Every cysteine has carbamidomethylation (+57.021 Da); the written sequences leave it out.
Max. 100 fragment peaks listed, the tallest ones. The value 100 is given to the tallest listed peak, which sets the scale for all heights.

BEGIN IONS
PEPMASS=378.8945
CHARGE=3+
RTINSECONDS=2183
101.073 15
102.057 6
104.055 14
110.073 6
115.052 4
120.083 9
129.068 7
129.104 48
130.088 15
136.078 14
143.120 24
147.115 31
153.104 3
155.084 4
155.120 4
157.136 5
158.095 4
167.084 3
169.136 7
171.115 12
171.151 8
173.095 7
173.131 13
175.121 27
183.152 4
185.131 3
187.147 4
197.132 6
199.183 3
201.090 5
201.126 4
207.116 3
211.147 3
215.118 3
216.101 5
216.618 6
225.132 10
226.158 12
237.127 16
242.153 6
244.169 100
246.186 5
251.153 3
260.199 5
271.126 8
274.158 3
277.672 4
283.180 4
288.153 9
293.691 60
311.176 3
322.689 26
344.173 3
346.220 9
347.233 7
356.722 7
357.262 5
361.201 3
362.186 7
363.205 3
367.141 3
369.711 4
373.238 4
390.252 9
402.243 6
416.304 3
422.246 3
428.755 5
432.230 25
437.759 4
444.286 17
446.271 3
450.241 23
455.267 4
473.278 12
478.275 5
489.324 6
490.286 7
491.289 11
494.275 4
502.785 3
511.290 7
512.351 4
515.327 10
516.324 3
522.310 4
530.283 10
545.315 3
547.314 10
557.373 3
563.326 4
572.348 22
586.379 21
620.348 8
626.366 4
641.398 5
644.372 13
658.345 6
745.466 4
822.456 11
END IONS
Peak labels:
147.115	y1 +K
244.169	y2 +P
444.286	y4 +SI
515.327	y5 +A
572.348	y6 +G
363.205	b3 +KYA
450.241	b4 +S
563.326	b5 +L
620.348	b6 +G
129.104	y1-H2O
130.088	y1-NH3
226.158	y2-H2O
277.672	y6-H2O^2
274.158	b2-H2O
432.230	b4-H2O
216.618	b4-H2O^2
545.315	b5-H2O
422.246	a4
216.101	internal-GAS
242.153	internal-LGA
136.078	Imm-Y
Leading candidate: KYASLGASIPK (confidence 99%)
Monoisotopic mass: 1133.6445 Da
Precursor error: +15.1 ppm
Bond coverage: 7 of 10
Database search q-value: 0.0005
Taxon: Brochothrix thermosphacta
Observed mass: 1133.662 Da
Order not fixed by the main ion series: K1-A3, S8-I9

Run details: The sample: material: bacterial cells; medium: meat simulation medium; time: exponential growth phase. Peptides were generated by digestion with trypsin. Setup: Q Exactive HF-X, HCD.